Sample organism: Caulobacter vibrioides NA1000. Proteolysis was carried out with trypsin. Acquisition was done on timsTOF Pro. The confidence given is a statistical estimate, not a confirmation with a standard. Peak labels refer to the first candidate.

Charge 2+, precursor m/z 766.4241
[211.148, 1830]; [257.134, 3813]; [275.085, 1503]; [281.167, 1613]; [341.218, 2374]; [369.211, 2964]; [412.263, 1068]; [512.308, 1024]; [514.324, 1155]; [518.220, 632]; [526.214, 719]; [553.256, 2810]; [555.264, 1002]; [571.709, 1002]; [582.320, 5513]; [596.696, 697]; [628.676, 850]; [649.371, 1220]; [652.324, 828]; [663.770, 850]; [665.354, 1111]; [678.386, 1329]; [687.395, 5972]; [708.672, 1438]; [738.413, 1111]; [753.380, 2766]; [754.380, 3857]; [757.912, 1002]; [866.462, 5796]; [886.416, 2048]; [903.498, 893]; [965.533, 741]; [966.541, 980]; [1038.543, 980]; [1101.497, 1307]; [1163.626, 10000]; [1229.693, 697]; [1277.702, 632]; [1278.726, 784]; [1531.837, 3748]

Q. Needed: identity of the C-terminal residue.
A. Lysine (K).

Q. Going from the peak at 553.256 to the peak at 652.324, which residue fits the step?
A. The gap equals 99.068 and corresponds to valine (V), which has a residue mass of 99.068.

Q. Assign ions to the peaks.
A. 553.256 [y4], 652.324 [y5 +V], 753.380 [y6 +T], 866.462 [y7 +I], 965.533 [y8 +V], 1163.626 [y10 +PT], 582.320 [y10^2+], 687.395 [y12^2+ +PL], 369.211 [b4], 678.386 [y12-H2O^2+], 341.218 [a4], 757.912 [precursor-NH3^2+], 1531.837 [precursor], 512.308 [internal PTVIT]

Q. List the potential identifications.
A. GTPLPTVITVYQDK (confidence 99%)

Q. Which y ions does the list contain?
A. y4, y5, y6, y7, y8, y10 and y12.

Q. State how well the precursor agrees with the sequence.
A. Error in ppm: +2.8 (calculated m/z 766.4220).